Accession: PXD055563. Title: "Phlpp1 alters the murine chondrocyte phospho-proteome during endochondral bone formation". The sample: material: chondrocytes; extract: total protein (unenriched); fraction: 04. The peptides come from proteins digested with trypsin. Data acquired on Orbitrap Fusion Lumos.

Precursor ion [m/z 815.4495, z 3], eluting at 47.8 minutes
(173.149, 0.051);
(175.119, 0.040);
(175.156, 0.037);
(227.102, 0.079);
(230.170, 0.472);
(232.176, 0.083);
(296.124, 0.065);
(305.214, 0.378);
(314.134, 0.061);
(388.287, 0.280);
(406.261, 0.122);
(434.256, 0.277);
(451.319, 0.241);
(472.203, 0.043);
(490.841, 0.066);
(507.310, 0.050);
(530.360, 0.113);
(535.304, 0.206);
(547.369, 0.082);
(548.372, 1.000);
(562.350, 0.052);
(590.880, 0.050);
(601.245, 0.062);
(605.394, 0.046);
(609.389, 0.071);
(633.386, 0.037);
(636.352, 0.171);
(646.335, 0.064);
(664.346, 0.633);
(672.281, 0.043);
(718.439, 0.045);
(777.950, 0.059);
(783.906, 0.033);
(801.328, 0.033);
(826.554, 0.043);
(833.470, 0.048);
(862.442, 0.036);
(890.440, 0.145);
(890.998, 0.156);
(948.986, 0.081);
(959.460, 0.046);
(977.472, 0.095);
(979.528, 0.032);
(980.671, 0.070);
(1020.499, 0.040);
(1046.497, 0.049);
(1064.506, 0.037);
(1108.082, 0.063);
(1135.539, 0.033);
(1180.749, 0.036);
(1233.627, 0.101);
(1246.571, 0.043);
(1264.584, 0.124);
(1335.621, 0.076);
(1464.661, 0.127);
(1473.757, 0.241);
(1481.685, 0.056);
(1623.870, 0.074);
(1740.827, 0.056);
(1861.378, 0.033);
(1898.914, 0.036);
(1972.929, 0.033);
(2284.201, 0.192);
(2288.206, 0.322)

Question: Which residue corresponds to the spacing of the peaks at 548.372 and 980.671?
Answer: The gap amounts to 432.299; the matching residue is lysine (K) with a TMTpro tag at residue mass 432.302.

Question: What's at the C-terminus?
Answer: The residue is lysine (K).

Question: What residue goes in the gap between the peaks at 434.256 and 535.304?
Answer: Subtraction gives 101.048, which matches the residue mass of threonine (T) (101.048).

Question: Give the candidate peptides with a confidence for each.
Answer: [TMTpro]-ETEPESSAEAEK[TMTpro]PK[TMTpro]
Probability correct: 0.99

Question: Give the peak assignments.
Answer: y1 +K[TMTpro] = 451.319, y2 +P = 548.372, y3 +K[TMTpro] = 980.671, y3^2 = 490.841, y5 +AE = 1180.749, y5^2 = 590.880, y9^2 = 777.950, y11^2 +PE = 890.998, b1 +[TMTpro]-E = 434.256, b2 +T = 535.304, b3 +E = 664.346, b5 +PE = 890.440, b6 +S = 977.472, b7 +S = 1064.506, b8 +A = 1135.539, b9 +E = 1264.584, b10 +A = 1335.621, b11 +E = 1464.661, b12^2 +K[TMTpro] = 948.986, y2-18 = 530.360, y10-18^2 = 833.470, b3-18 = 646.335, b6-18 = 959.460, b7-18 = 1046.497, b9-18 = 1246.571, a1 = 406.261, a2 = 507.310, a3 = 636.352, a5 = 862.442, int EP = 227.102, int PES-18 = 296.124, int PES = 314.134, int PESSA = 472.203, int EK[TMTpro] = 562.350, int PESSAE = 601.245, int AEK[TMTpro] = 633.386, tag ion = 305.214